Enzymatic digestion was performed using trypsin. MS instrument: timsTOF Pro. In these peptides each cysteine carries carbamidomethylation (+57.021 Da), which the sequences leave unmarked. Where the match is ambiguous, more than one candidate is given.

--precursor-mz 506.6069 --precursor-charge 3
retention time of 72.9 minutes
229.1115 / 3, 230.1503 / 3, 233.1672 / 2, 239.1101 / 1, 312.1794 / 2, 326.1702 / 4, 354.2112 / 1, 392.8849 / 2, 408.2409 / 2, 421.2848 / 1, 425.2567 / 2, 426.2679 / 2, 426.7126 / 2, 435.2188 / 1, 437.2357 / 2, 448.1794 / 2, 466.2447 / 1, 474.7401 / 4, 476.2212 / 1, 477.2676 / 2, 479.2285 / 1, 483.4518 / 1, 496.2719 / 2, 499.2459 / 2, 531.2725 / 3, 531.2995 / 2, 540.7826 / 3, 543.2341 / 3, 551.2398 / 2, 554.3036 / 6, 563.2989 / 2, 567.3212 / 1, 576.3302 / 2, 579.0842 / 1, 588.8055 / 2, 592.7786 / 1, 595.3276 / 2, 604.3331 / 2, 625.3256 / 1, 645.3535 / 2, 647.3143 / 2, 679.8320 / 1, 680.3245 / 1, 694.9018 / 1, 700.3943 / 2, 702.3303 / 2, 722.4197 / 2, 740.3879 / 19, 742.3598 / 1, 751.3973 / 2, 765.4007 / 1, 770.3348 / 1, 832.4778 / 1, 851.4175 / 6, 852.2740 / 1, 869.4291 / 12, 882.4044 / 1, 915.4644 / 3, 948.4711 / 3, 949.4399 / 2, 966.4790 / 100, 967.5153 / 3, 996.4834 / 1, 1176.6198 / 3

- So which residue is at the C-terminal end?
  Arginine, i.e. R.

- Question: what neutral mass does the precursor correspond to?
  Mass (neutral) 1516.799 Da, computed as (m/z − 1.00728) × 3.

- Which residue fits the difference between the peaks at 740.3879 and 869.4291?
  The spacing of 129.0412 matches glutamate (E), whose residue mass is 129.0426.

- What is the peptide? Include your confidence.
  LDIPIPEWELHR [very high]

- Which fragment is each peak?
  - 312.18: y2+ +HR
- 425.26: y3+ +L
- 554.30: y4+ +E
- 740.39: y5+ +W
- 869.43: y6+ +E
- 435.22: y6++
- 966.48: y7+ +P
- 1176.62: y9+ +PI
- 588.81: y9++
- 645.35: y10++ +I
- 408.24: y3-NH3+
- 851.42: y6-H2O+
- 948.47: y7-H2O+
- 949.44: y7-NH3+
- 474.74: y7-H2O++
- 531.27: y8-H2O++
- 326.17: internal-DIP
- 421.28: internal-IPIP